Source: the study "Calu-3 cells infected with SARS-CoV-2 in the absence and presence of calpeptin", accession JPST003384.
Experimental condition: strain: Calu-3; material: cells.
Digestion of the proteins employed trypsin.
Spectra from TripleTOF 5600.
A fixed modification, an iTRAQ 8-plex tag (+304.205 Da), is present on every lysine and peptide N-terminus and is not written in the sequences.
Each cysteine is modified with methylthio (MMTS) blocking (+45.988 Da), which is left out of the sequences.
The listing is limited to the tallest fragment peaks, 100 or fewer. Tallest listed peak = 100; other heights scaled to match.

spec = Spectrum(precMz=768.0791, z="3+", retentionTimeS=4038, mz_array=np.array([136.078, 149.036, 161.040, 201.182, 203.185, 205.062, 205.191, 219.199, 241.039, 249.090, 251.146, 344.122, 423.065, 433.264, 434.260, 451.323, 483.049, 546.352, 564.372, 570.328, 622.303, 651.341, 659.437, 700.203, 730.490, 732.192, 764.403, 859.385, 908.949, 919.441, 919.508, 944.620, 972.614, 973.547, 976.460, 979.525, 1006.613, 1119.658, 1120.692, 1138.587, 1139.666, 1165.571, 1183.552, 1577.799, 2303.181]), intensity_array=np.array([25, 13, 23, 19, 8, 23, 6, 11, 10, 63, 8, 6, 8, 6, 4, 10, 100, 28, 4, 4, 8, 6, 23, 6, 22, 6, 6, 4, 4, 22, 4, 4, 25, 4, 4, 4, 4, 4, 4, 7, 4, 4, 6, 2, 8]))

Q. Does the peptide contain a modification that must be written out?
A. Modifications to report: none.

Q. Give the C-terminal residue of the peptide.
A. R (arginine).

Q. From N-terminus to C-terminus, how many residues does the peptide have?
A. The peptide is 17 residues long.

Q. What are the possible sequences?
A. AGLLALEFYTPEAFNWR
Probability: 0.99

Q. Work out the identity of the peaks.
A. 622.303 [y4], 919.441 [y7], 1183.552 [y9], 433.264 [b2], 546.352 [b3], 659.437 [b4], 730.490 [b5], 972.614 [b7], 1119.658 [b8], 136.078 [Imm-Y]